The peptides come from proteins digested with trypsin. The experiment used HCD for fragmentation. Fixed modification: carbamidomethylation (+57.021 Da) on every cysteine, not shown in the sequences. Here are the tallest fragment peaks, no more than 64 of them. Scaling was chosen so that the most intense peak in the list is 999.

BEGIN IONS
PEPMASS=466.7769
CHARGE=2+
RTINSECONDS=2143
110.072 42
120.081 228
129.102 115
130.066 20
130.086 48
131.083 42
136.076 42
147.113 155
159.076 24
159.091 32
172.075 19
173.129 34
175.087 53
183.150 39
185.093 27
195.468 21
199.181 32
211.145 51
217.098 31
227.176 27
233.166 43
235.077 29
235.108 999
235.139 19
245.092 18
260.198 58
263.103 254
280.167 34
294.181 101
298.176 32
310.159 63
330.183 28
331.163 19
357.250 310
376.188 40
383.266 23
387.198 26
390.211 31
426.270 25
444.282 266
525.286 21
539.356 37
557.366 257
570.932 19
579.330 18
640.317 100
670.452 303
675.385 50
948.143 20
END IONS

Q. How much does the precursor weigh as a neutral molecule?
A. From (m/z − 1.00728) × 2 we get 931.539 Da.

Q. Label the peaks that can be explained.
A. 147.113 (y1); 260.198 (y2); 357.250 (y3); 444.282 (y4); 557.366 (y5); 670.452 (y6); 263.103 (b2); 376.188 (b3); 129.102 (y1-18); 130.086 (y1-17); 426.270 (y4-18); 539.356 (y5-18); 245.092 (b2-18); 235.108 (a2); 183.150 (int. PL-28); 185.093 (int. SP); 199.181 (int. LL-28); 211.145 (int. PL); 227.176 (int. LL); 280.167 (int. LSP-18); 298.176 (int. LSP); 120.081 (imm(F))

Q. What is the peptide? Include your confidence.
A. DFLLSPLK
Est. probability: 0.99

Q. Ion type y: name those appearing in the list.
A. y1, y2, y3, y4, y5 and y6.